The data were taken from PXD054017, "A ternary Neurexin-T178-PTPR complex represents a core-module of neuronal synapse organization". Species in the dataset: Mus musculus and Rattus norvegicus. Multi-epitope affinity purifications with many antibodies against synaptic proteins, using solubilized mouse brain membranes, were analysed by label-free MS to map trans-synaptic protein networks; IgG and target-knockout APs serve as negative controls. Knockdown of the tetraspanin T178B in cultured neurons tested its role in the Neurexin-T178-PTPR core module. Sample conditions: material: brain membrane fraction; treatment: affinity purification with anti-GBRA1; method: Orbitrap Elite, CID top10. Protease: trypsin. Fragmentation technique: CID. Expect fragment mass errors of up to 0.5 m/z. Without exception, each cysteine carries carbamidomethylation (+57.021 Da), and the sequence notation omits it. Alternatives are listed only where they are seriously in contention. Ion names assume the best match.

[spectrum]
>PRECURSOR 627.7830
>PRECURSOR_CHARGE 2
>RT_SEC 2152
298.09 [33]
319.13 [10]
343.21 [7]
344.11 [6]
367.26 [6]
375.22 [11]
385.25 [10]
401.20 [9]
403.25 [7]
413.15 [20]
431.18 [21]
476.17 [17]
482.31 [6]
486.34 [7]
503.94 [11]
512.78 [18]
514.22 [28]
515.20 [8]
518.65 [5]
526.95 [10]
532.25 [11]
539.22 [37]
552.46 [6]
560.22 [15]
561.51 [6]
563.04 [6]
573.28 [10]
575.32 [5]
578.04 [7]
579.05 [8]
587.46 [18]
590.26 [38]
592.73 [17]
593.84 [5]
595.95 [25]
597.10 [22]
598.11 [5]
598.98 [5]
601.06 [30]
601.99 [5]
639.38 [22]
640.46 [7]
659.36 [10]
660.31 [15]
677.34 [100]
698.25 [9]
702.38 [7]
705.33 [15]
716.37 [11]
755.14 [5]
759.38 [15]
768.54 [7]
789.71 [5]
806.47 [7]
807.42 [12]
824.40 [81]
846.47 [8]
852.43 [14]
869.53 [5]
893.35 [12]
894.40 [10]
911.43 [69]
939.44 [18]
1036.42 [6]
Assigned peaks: 375.22 [y3+ +NNK]; 476.17 [y4+ +T]; 590.26 [y5+ +N]; 677.34 [y6+ +S]; 824.40 [y7+ +F]; 911.43 [y8+ +S]; 512.78 [y9++ +L]; 344.11 [b3+ +[+27.9949]-DSL]; 431.18 [b4+ +S]; 573.28 [y5-NH3+]; 660.31 [y6-NH3+]; 806.47 [y7-H2O+]; 413.15 [b4-H2O+]; 560.22 [b5-H2O+]; 403.25 [a4+]
Proposed sequence: [+27.9949]-DSLSFSNTNNK
ID confidence: moderate, 70%
Alternative assignments: DS[+27.9949]LSFSNTNNK (very low, 15%)
Protein: Complement C1q subcomponent subunit A (C1qa, P98086)
Position in protein: 185-195
Organism: Mus musculus